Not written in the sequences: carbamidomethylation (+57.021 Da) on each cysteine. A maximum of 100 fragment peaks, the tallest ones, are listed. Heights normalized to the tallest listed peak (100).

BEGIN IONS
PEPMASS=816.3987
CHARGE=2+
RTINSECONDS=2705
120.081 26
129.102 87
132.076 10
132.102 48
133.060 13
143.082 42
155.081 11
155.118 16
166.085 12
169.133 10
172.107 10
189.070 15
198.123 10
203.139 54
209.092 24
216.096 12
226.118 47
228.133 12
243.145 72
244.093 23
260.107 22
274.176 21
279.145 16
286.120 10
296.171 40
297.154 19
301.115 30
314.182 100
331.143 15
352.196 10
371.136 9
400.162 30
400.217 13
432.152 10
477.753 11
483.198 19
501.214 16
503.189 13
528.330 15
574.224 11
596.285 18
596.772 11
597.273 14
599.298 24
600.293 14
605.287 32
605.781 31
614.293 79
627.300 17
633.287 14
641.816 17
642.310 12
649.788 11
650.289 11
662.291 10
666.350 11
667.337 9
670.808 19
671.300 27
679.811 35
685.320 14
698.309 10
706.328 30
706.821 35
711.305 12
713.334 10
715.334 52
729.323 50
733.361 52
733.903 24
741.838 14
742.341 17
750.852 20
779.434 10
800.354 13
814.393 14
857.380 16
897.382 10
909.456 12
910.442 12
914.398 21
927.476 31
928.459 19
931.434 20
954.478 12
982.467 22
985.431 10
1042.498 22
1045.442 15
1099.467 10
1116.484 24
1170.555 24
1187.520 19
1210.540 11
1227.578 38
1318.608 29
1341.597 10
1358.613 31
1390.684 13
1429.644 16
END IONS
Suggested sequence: NKAPGMNTIDQGMAAL [99%]
Chemical formula: C67H114N20O23S2
Precursor mass error: +1.3 ppm
Source protein: YTH domain-containing family protein 2 (YTHDF2, Q9Y5A9)
Organism: Homo sapiens
Peak annotations: 132.102 (y1), 143.082 (int. AA), 155.081 (int. PG), 189.070 (int. GM), 203.139 (y2), 216.096 (int. NT), 226.118 (b2-NH3), 243.145 (b2), 244.093 (int. DQ), 260.107 (int. GMA), 274.176 (y3), 286.120 (int. PGM), 296.171 (b3-H2O), 297.154 (b3-NH3), 301.115 (int. DQG), 314.182 (b3), 331.143 (int. GMAA), 400.162 (int. PGMN), 432.152 (int. DQGM), 501.214 (int. PGMNT), 599.298 (b6), 605.287 (b12-H2O 2+), 605.781 (b12-NH3 2+), 614.293 (b12 2+), 670.808 (b13-H2O 2+), 671.300 (b13-NH3 2+), 679.811 (b13 2+), 706.328 (b14-H2O 2+), 706.821 (b14-NH3 2+), 713.334 (b7), 715.334 (b14 2+), 741.838 (b15-H2O 2+), 742.341 (b15-NH3 2+), 750.852 (b15 2+), 814.393 (b8), 909.456 (b9-H2O), 910.442 (b9-NH3), 927.476 (b9), 1042.498 (b10), 1170.555 (b11), 1210.540 (b12-NH3), 1227.578 (b12), 1318.608 (y13), 1341.597 (b13-NH3), 1358.613 (b13), 1429.644 (b14)

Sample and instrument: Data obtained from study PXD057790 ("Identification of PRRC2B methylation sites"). Species of origin: Homo sapiens. The sample: strain: HEK 293T; extract: chymotrypsin digest. Enzyme: chymotrypsin. The instrument was Q Exactive, and the fragmentation method was HCD.